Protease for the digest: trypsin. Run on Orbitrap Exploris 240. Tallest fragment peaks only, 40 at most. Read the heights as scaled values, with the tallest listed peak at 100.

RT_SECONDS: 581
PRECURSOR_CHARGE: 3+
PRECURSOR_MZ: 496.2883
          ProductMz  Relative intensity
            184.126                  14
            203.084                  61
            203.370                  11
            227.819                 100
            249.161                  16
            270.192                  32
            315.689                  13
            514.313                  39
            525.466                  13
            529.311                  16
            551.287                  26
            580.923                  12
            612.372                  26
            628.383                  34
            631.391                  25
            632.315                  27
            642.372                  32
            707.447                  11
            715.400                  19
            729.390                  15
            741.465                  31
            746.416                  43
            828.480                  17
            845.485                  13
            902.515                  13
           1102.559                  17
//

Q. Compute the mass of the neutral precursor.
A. Subtract 1.00728 from the m/z and multiply the result by 3: 1485.843 Da.

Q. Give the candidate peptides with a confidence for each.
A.
  RLPFQVDNTLRK (very high)

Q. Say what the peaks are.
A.
m/z 631.391: y5
m/z 746.416: y6
m/z 845.485: y7
m/z 270.192: b2
m/z 184.126: b3 2+
m/z 514.313: b4
m/z 642.372: b5
m/z 729.390: y6-NH3